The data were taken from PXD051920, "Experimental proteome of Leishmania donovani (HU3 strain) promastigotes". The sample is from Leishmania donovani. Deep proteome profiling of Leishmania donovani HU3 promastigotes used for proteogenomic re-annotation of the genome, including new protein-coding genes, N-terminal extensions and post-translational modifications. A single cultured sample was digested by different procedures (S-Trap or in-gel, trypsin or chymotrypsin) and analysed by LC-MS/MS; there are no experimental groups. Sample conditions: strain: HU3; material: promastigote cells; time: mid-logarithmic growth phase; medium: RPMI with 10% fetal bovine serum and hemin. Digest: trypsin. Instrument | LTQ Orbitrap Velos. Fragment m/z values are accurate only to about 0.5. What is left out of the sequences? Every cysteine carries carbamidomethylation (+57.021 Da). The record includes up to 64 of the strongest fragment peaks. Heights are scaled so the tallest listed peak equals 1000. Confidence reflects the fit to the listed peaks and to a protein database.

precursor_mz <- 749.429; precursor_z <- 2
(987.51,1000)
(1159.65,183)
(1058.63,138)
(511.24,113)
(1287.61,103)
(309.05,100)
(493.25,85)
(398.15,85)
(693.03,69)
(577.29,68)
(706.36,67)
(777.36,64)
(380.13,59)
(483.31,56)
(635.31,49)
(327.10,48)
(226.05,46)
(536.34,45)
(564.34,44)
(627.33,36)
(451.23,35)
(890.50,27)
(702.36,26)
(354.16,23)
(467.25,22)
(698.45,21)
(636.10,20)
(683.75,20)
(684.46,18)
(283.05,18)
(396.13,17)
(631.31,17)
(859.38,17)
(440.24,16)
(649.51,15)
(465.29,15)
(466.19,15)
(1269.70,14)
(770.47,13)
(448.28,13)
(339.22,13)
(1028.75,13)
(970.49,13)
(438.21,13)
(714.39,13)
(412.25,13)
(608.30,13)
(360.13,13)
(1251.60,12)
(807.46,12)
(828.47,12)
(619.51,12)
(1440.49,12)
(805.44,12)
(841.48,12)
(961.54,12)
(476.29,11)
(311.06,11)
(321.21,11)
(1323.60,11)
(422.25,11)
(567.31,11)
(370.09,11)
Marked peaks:
451.23 y3 +FER
564.34 y4 +L
635.31 y5 +A
706.36 y6 +A
777.36 y7 +A
890.50 y8 +I
987.51 y9 +P
1058.63 y10 +A
1159.65 y11 +T
1287.61 y12 +Q
693.03 y13^2 +P
511.24 b5
380.13 y7-H2O^2
493.25 b5-H2O
483.31 a5
Proposed peptides:
1. IPQTAPIAAALFER - 99%
Molecular formula: C69H112N18O19; Calculated monoisotopic mass: 1496.8351 Da; Intensity explained: 67%; Bond coverage: 11 of 13; Stretches of unproven order: F12-R14